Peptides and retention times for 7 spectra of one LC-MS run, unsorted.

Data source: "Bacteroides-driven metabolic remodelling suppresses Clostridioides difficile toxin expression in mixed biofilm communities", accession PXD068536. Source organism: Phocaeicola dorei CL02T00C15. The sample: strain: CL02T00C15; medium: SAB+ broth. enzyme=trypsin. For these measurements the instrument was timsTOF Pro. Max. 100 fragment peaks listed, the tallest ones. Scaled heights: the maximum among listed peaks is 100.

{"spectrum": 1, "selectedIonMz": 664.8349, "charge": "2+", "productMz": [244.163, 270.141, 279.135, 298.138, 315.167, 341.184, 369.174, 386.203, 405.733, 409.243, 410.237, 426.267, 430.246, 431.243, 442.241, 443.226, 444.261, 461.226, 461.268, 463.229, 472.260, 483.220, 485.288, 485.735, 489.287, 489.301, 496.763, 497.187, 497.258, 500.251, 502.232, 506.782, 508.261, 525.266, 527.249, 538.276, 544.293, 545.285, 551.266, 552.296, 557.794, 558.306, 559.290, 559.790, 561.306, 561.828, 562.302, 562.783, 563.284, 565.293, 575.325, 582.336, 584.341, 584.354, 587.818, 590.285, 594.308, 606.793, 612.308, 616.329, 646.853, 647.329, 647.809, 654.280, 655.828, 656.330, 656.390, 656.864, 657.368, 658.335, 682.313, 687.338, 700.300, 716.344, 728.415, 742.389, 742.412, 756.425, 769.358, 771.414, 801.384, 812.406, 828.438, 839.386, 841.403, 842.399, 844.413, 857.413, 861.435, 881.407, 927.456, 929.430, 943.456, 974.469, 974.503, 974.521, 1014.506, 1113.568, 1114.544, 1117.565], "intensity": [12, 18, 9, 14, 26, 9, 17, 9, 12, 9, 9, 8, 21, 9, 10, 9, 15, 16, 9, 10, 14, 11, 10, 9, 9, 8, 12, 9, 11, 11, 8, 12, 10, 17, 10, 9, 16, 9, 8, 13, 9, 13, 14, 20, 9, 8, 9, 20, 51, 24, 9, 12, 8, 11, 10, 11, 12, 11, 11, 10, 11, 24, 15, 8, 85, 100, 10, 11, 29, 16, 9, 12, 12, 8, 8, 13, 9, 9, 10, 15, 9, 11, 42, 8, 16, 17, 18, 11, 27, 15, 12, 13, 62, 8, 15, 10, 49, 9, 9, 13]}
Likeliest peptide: QSVADGNINWPK
ID confidence: 99%
What each peak is:
- y2 +PK, 244.16
- y3 +W, 430.25
- y4 +N, 544.29
- y5 +I, 657.37
- y6 +N, 771.41
- y7 +G, 828.44
- y8 +D, 943.46
- y9 +A, 1014.51
- y10 +V, 1113.57
- b3 +QSV, 315.17
- b4 +A, 386.20
- y8-H2O++, 463.23
- b3-NH3, 298.14
- b4-NH3, 369.17
- b5-H2O, 483.22
- b7-H2O, 654.28
- b9-H2O, 881.41
- precursor-H2O++, 655.83
- precursor-NH3++, 656.33
Eluted at 36.9 min

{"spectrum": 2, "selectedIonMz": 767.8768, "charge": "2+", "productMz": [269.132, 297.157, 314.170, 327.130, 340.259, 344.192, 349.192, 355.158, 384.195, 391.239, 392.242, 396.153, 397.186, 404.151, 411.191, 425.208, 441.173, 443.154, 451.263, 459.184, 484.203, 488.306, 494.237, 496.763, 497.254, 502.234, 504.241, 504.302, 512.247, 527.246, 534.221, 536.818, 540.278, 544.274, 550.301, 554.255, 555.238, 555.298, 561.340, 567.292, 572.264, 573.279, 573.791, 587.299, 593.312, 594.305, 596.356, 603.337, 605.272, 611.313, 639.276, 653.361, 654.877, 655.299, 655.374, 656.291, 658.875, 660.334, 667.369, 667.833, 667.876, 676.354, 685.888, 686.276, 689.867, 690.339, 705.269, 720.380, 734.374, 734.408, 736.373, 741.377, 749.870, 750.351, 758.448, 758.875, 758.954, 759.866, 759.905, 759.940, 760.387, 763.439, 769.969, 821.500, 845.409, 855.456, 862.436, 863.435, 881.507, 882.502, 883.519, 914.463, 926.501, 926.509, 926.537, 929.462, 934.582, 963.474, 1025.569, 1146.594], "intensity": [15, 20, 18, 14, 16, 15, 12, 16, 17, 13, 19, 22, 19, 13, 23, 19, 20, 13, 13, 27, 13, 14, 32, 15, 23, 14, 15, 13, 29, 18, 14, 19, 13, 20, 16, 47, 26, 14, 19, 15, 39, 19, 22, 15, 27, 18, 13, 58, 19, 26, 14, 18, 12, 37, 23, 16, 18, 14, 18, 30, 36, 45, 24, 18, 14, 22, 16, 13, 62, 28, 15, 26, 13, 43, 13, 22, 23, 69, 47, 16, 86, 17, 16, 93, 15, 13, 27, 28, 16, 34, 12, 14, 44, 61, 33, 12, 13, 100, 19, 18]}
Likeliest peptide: EASGNITQMDDIIK
ID confidence: 99%
What each peak is:
- y4, 488.31
- y5 +D, 603.34
- y6 +M, 734.37
- y7 +Q, 862.44
- y8 +T, 963.47
- y12++, 667.83
- b5, 459.18
- b6 +I, 572.26
- y7-NH3, 845.41
- y10-NH3++, 587.30
- b4-H2O, 327.13
- b5-H2O, 441.17
- b6-H2O, 554.26
- b6-NH3, 555.24
- b7-H2O, 655.30
- b7-NH3, 656.29
- a6, 544.27
- precursor-H2O++, 758.88
- y7 isotope, 863.44
Eluted at 41.3 min

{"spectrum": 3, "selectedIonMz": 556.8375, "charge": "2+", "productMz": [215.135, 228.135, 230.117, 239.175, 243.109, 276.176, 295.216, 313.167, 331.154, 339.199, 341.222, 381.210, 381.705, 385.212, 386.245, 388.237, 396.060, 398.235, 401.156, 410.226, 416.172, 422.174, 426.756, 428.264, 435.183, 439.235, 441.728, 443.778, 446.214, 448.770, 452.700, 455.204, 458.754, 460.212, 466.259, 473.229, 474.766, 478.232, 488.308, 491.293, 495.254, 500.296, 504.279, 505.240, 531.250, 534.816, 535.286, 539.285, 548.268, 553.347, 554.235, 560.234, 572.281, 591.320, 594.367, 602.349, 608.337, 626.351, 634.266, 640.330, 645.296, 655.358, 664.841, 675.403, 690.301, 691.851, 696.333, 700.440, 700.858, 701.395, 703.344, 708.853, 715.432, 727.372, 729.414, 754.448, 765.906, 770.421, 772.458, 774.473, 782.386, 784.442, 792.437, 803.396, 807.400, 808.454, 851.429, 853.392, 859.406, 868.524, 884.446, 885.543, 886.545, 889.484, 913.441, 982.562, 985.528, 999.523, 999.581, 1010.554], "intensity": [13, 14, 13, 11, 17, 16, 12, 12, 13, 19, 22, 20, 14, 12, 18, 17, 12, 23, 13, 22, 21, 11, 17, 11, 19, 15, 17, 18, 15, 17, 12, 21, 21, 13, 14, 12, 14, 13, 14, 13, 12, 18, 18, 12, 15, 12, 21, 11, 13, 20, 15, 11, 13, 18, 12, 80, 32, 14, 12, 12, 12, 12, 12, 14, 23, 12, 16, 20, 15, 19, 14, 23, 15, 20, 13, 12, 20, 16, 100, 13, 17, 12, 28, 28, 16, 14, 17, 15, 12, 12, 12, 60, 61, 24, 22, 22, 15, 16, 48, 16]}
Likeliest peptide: INLGLNIVEK
ID confidence: 99%
What each peak is:
- y4, 488.31
- y5 +N, 602.35
- y6 +L, 715.43
- y7 +G, 772.46
- y8 +L, 885.54
- y9 +N, 999.58
- y9++, 500.30
- b2 +IN, 228.14
- b3 +L, 341.22
- b4 +G, 398.24
- y7-H2O, 754.45
- y8-NH3, 868.52
- y9-NH3, 982.56
- y9-H2O++, 491.29
- b4-NH3, 381.21
- b6-NH3, 608.34
- y8 isotope, 886.55
Eluted at 45.2 min

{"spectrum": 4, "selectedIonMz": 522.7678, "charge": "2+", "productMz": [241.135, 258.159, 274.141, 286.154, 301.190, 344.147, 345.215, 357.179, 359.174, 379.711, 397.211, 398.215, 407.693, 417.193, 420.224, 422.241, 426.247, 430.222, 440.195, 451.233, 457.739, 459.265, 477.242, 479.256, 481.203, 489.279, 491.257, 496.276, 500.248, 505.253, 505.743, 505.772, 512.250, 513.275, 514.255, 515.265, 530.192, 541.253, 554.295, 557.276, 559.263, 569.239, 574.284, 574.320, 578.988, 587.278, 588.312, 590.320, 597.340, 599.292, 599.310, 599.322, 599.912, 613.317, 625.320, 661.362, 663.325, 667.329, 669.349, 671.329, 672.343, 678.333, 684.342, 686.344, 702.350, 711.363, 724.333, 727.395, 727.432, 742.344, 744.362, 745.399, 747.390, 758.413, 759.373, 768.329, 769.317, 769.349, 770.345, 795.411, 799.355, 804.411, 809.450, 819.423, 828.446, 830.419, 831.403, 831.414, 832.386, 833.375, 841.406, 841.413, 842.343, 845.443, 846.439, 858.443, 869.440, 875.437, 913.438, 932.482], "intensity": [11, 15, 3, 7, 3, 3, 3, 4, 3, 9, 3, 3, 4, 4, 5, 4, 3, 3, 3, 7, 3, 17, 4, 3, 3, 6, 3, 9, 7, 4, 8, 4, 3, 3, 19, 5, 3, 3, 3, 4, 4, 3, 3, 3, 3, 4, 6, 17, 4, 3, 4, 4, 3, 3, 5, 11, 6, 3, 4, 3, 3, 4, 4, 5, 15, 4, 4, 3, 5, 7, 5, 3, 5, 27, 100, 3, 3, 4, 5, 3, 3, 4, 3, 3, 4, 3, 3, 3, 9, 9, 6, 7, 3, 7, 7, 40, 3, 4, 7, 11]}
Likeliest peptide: WVGNEGGLGR
ID confidence: 99%
What each peak is:
- y5, 459.27
- y6 +E, 588.31
- y7 +N, 702.35
- y8 +G, 759.37
- y9 +V, 858.44
- b2 +WV, 286.15
- y7-H2O, 684.34
- y8-NH3, 742.34
- y9-NH3, 841.41
- b4-NH3, 440.20
- b5-NH3, 569.24
- a2, 258.16
- precursor-NH3++, 514.26
- internal EGGL, 357.18
Eluted at 30.2 min

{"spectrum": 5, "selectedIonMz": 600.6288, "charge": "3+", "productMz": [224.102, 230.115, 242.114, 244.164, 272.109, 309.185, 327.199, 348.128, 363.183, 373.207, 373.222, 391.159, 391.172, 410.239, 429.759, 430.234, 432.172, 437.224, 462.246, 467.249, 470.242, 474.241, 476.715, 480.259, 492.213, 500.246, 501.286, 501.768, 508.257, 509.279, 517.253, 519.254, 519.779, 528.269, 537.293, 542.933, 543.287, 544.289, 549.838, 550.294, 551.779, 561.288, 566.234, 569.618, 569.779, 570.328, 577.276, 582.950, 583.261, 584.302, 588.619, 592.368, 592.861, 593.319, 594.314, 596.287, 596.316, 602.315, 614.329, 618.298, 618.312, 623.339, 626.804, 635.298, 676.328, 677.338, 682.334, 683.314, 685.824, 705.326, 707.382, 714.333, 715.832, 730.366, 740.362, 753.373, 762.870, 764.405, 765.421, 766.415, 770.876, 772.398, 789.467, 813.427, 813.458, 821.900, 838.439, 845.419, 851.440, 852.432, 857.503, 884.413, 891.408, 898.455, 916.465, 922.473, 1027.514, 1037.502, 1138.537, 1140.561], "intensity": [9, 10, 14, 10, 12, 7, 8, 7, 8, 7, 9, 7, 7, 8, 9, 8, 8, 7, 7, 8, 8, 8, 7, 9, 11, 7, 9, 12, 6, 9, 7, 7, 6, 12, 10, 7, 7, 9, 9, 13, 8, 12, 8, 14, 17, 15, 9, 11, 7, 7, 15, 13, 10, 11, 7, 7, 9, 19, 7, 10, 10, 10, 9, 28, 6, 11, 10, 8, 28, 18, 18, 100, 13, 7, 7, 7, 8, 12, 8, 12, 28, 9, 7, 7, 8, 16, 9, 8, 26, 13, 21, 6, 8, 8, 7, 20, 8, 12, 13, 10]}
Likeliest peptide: GTTIGTMTDASGHYFLK
ID confidence: 99%
What each peak is:
- y4, 570.33
- y5 +H, 707.38
- y6 +G, 764.41
- y7 +S, 851.44
- y8 +A, 922.47
- y9 +D, 1037.50
- y9++, 519.25
- y10++ +T, 569.78
- y11++ +M, 635.30
- y12++ +T, 685.82
- y13++ +G, 714.33
- y14++ +I, 770.88
- b4, 373.21
- b5 +G, 430.23
- y13-H2O++, 705.33
- b3-H2O, 242.11
Eluted at 40.8 min

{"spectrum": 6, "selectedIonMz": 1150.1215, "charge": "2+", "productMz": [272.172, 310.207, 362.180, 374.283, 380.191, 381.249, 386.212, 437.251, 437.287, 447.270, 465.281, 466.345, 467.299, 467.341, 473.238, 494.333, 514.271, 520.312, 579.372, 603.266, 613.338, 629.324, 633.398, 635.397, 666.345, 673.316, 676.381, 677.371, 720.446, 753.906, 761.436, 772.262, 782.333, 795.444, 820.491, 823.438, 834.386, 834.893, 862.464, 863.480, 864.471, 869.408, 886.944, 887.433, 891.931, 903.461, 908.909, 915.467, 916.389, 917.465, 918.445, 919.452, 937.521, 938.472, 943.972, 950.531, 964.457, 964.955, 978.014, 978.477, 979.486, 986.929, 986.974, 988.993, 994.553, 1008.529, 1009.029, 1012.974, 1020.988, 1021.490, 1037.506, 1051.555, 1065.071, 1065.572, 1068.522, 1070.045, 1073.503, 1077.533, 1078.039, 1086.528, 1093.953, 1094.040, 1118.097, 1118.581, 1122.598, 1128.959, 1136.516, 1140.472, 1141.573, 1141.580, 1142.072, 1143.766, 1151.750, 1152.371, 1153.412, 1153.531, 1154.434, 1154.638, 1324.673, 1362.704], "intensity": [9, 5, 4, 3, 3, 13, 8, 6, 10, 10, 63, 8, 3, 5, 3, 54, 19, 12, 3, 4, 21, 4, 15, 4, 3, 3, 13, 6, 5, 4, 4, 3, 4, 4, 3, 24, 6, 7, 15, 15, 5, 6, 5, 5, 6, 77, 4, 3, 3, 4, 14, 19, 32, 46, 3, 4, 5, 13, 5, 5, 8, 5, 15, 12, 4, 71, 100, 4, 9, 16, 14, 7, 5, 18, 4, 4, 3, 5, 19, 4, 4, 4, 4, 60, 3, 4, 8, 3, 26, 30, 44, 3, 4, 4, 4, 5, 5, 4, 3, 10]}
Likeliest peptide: VALPIPQTEIDANPNIVQNPR
ID confidence: 99%
What each peak is:
- y2 +PR, 272.17
- y3 +N, 386.21
- y4 +Q, 514.27
- y5 +V, 613.34
- y8 +PNI, 937.52
- y9 +N, 1051.56
- y10 +A, 1122.60
- y16++, 903.46
- y18++ +PI, 1008.53
- y19++ +L, 1065.07
- b4, 381.25
- b5 +I, 494.33
- b8 +PQT, 820.49
- y7-NH3, 823.44
- internal PIPQTE, 666.35
- y18++ isotope, 1009.03
Eluted at 47.4 min

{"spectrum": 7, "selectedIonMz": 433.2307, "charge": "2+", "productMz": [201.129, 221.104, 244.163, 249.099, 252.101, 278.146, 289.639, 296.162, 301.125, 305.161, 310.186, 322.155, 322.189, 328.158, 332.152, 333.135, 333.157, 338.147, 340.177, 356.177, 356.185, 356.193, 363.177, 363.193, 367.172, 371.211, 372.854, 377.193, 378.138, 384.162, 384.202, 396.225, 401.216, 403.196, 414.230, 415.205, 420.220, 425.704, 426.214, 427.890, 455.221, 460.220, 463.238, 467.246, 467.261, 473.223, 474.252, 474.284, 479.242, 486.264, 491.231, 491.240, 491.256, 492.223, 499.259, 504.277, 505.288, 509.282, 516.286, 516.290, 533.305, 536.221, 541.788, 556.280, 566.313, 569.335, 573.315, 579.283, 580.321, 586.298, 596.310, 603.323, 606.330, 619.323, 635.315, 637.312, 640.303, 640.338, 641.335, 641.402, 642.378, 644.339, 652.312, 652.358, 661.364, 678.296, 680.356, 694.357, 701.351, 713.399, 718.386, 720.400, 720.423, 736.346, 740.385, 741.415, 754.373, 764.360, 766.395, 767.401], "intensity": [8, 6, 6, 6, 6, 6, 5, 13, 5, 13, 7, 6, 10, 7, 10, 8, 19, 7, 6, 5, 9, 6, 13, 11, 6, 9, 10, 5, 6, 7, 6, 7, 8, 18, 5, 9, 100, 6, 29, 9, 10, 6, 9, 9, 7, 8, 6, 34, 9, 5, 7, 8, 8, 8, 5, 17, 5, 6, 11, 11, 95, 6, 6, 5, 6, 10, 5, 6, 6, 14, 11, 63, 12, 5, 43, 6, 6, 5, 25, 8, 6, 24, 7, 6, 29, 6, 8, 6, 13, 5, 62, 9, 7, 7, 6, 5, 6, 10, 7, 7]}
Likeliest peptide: FGQIGSTR
ID confidence: 99%
What each peak is:
- y4, 420.22
- y5 +I, 533.31
- y6 +Q, 661.36
- y7 +G, 718.39
- b3 +FGQ, 333.16
- y4-NH3, 403.20
- y6-NH3, 644.34
- y7-NH3, 701.35
- a3, 305.16
- internal GQIG, 356.19
Eluted at 25.2 min